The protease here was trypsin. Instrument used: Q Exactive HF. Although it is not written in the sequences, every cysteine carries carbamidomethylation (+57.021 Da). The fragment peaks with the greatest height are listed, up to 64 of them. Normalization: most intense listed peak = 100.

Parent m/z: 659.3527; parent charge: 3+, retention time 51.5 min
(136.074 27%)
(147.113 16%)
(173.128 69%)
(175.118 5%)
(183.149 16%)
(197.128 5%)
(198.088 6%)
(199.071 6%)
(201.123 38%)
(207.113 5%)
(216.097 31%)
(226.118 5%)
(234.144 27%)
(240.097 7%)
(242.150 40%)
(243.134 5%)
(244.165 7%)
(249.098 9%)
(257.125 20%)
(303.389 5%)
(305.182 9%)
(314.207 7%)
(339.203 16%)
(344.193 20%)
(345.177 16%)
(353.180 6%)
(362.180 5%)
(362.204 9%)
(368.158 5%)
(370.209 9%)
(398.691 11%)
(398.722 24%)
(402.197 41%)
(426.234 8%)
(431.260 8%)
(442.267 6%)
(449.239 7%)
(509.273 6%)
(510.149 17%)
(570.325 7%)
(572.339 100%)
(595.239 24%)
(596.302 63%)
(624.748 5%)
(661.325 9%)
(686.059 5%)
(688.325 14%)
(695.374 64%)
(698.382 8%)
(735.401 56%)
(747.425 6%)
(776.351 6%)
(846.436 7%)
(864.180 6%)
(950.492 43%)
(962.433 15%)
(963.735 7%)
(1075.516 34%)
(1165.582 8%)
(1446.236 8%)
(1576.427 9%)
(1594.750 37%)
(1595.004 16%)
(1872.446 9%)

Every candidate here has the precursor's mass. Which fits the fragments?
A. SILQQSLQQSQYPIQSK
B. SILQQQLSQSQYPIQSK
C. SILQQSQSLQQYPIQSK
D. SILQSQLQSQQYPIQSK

Answer: B (SILQQQLSQSQYPIQSK). A count of matched b and y ions gives 10 for A, 12 for B, 9 for C and 8 for D.

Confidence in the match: very high
Fragment ions: y1+ 147.113; y2+ 234.144; y3+ 362.204; y5+ 572.339; y6+ 735.401; y8+ 950.492; y10+ 1165.582; b2+ 201.123; b3+ 314.207; b4+ 442.267; b5+ 570.325; b6+ 698.382; y3-H2O+ 344.193; y3-NH3+ 345.177; y7-NH3+ 846.436; a2+ 173.128; internal SQ-H2O 198.088; internal SQ 216.097; internal LQ 242.150; internal QQ 257.125; internal PIQ 339.203; internal LQQ 370.209; internal PIQS 426.234; imm Y 136.074